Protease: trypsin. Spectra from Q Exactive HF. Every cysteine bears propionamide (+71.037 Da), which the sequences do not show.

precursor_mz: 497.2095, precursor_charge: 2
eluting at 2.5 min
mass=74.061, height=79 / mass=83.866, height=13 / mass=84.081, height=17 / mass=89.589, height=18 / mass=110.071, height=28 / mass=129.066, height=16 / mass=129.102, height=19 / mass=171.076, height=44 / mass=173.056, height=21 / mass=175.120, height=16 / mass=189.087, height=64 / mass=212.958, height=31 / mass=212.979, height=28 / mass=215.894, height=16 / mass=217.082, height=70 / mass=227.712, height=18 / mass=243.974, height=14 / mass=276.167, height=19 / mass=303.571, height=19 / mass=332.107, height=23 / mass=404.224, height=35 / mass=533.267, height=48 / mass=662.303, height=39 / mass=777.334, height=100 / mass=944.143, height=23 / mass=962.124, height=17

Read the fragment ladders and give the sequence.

Given a precursor m/z of 497.2095 and a charge of 2+, the neutral mass equals 992.404 Da.

From a start of water plus a proton (19.018), the y ions read from the C-terminal end:
y1 175.120: +156.102 = R
y2 276.167: +101.047 = T
y3 404.224: +128.057 = Q
y4 533.267: +129.043 = E
y5 662.303: +129.036 = E
y6 777.334: +115.031 = D
How far from the last y ion to MH+? 216.08 = a gap that may be D + T, or E + S (this step gives no order)

Beginning at a proton (1.007), read the b ions from the N-terminus:
b2 217.082: +216.075 = a gap that may be D + T, or E + S (this step gives no order)
b3 332.107: +115.025 = D

Combined: <gap 216.075>DEEQTR. These steps give only the mass of each gap.

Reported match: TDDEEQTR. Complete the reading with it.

216.075 Da is TD, whose residues add up to 216.075.
Whole peptide: calculated 992.405 Da, measured 992.404.

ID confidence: confident
Peak identities: 777.334 = y6 | 74.061 = a1 | 217.082 = b2 | 189.087 = a2 | 533.267 = y4 | 662.303 = y5 | 404.224 = y3 | 332.107 = b3 | 276.167 = y2 | 175.120 = y1